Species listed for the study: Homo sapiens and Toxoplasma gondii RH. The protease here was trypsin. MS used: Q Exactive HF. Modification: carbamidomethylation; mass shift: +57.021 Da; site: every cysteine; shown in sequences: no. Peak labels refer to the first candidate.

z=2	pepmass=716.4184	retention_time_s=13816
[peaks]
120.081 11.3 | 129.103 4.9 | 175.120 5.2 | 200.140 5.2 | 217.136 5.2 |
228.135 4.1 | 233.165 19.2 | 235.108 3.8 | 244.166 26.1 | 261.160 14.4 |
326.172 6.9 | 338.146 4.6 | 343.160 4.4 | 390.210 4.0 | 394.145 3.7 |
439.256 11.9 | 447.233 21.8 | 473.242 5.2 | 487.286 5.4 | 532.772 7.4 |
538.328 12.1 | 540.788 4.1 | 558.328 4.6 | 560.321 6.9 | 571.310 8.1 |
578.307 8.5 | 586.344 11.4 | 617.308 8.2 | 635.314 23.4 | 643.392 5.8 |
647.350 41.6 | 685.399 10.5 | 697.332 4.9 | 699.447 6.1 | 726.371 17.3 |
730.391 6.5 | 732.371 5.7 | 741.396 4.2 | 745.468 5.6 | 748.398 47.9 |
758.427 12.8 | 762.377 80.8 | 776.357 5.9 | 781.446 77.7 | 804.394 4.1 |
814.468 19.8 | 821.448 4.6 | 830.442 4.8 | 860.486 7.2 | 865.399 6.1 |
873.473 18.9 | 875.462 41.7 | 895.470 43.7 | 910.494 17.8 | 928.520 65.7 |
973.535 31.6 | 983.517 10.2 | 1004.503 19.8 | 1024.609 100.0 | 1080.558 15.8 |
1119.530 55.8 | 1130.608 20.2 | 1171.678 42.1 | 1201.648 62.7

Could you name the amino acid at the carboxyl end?
Lysine, K.

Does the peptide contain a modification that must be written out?
No, there is none to report.

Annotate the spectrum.
y2 +PK = 244.166, y4 +KD = 487.286, y6 +LV = 699.447, y7 +D = 814.468, y9 +PI = 1024.609, y10 +F = 1171.678, y10^2 = 586.344, b2 +FI = 261.160, y1-H2O = 129.103, a2 = 233.165, internal PID = 326.172, internal PIDL = 439.256, internal FPID = 473.242, internal PIDLV = 538.328, F immonium = 120.081

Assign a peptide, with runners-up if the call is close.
{"FIFPIDLVKDPK": "99%"}

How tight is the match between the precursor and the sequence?
The calculated m/z equals 716.4159; accordingly, the error equals +3.4 ppm.